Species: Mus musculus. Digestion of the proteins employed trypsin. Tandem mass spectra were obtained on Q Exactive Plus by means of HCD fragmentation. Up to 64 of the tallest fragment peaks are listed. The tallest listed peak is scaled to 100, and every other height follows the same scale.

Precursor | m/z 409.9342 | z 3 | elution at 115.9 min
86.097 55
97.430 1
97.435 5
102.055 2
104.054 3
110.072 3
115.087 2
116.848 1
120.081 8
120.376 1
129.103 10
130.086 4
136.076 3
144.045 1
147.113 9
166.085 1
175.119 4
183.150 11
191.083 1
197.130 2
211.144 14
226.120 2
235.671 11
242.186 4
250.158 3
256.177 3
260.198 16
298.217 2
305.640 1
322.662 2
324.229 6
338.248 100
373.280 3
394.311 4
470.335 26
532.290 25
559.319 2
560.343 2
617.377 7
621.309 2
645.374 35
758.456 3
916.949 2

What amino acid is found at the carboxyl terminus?
Lysine, i.e. K.

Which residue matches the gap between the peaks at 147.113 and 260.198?
The interval measures 113.085 and matches leucine or isoleucine (L/I), residue mass 113.084.

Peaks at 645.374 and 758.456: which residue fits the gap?
The two peaks differ by 113.082; this matches leucine or isoleucine (L/I), residue mass 113.084.

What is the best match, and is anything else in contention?
VRFELLPILK
Estimated confidence: firm
Lower-ranked matches: none in contention

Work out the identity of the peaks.
86.097: imm. L/I; 102.055: imm. E; 120.081: imm. F; 129.103: y1-H2O; 130.086: y1-NH3; 147.113: y1; 183.150: LP-CO internal; 211.144: LP internal; 235.671: y4^2; 242.186: y2-H2O; 256.177: b2; 260.198: y2; 324.229: LLP internal; 373.280: y3; 470.335: y4; 532.290: b4; 617.377: a5; 645.374: b5; 758.456: b6

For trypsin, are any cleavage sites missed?
The number of missed sites is 1: after R2.